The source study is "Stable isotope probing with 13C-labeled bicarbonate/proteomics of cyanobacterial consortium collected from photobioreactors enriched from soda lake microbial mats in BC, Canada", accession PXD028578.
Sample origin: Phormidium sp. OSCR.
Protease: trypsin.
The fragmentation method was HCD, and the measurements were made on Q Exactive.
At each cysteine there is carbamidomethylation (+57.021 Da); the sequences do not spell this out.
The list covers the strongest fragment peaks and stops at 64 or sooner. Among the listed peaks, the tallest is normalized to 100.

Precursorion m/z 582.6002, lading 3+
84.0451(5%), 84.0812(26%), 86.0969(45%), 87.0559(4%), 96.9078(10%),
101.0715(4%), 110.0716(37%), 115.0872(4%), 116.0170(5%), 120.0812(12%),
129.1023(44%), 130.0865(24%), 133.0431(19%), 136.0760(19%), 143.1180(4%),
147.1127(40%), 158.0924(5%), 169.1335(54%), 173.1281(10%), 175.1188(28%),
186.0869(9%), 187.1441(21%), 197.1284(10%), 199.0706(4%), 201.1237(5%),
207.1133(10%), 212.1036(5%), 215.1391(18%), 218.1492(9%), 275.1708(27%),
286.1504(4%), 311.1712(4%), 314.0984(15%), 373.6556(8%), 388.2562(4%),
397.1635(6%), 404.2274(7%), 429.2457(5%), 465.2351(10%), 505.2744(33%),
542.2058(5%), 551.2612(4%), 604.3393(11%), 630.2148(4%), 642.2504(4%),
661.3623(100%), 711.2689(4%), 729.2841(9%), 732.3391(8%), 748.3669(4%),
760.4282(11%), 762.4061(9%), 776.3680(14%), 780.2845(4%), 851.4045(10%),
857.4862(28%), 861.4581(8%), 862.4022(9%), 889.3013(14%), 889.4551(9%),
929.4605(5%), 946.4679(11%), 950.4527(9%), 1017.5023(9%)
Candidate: VCHMNSCPVGVTTQR (confidence 0.99)
Modifications: only the fixed ones; Chemical formula: C69H116N24O23S3; Calculated monoisotopic mass: 1744.7807 Da; Precursor error: -1.1 ppm; Explained intensity: 38%; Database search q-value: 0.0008; Observed mass: 1744.779 Da; Stretches of unproven order: V1-H3, M4-N5, T13-Q14
Peak identities:
84.0451(5%) = immonium Q-NH3, 84.0812(26%) = ?, 86.0969(45%) = ?, 87.0559(4%) = immonium N, 96.9078(10%) = ?,
101.0715(4%) = immonium Q, 110.0716(37%) = immonium H, 115.0872(4%) = ?, 116.0170(5%) = ?, 120.0812(12%) = ?,
129.1023(44%) = ?, 130.0865(24%) = ?, 133.0431(19%) = immonium C(cam), 136.0760(19%) = ?, 143.1180(4%) = ?,
147.1127(40%) = ?, 158.0924(5%) = y1-NH3, 169.1335(54%) = ?, 173.1281(10%) = ?, 175.1188(28%) = y1,
186.0869(9%) = ?, 187.1441(21%) = ?, 197.1284(10%) = ?, 199.0706(4%) = ?, 201.1237(5%) = ?,
207.1133(10%) = ?, 212.1036(5%) = ?, 215.1391(18%) = ?, 218.1492(9%) = ?, 275.1708(27%) = ?,
286.1504(4%) = y2-NH3, 311.1712(4%) = ?, 314.0984(15%) = ?, 373.6556(8%) = ?, 388.2562(4%) = ?,
397.1635(6%) = b3, 404.2274(7%) = y3, 429.2457(5%) = y8 2+, 465.2351(10%) = ?, 505.2744(33%) = y4,
542.2058(5%) = ?, 551.2612(4%) = ?, 604.3393(11%) = y5, 630.2148(4%) = ?, 642.2504(4%) = b5,
661.3623(100%) = y6, 711.2689(4%) = b6-H2O, 729.2841(9%) = b6, 732.3391(8%) = ?, 748.3669(4%) = ?,
760.4282(11%) = y7, 762.4061(9%) = ?, 776.3680(14%) = ?, 780.2845(4%) = ?, 851.4045(10%) = ?,
857.4862(28%) = y8, 861.4581(8%) = ?, 862.4022(9%) = ?, 889.3013(14%) = b7, 889.4551(9%) = ?,
929.4605(5%) = ?, 946.4679(11%) = ?, 950.4527(9%) = ?, 1017.5023(9%) = y9